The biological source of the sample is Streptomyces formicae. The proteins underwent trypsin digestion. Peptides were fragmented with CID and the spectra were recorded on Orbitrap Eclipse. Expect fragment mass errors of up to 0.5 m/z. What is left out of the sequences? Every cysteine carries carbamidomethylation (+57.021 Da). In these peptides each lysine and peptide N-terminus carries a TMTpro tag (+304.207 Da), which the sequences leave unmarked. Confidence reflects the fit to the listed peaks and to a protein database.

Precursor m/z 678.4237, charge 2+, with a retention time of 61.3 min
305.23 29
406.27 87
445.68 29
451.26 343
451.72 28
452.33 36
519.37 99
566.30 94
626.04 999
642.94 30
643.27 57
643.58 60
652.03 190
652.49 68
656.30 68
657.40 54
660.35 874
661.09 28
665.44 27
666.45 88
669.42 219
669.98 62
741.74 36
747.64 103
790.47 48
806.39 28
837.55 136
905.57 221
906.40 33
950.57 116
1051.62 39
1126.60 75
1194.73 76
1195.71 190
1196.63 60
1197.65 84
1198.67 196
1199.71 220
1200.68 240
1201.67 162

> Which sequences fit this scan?
1. TIGTLDK | probable

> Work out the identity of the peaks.
406.27,b1
451.26,y1
519.37,b2
566.30,y2
660.35,b4-NH3
669.42,p-H2O(2+)
790.47,b5
837.55,y5
905.57,b6
906.40,b6 M+1
950.57,y6